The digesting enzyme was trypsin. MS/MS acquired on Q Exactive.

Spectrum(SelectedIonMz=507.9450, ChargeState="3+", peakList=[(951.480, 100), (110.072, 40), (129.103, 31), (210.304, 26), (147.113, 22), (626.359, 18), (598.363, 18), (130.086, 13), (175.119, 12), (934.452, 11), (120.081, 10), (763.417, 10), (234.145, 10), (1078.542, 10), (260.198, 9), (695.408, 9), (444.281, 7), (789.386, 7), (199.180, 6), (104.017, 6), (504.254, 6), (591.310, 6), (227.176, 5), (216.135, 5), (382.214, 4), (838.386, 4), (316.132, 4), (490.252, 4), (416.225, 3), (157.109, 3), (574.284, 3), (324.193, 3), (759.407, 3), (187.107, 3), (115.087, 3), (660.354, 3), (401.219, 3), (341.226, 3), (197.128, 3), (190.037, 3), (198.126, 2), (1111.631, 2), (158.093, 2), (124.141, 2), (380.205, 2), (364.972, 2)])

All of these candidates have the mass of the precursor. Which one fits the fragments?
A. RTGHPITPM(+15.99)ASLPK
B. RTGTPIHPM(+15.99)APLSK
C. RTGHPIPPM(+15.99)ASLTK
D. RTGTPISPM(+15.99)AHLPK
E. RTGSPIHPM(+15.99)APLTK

B

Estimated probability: 99%
Ion assignments: 147.113 (y1); 234.145 (y2); 444.281 (y4); 759.407 (y7); 380.205 (y7^2); 158.093 (b3^2); 416.225 (b4); 626.359 (b6); 763.417 (b7); 382.214 (b7^2); 504.254 (b9^2); 1078.542 (b10); 129.103 (y1-H2O); 130.086 (y1-NH3); 216.135 (y2-H2O); 695.408 (y7-CH4SO); 598.363 (a6); 316.132 (int PM(+15.99)A); 110.072 (imm(H))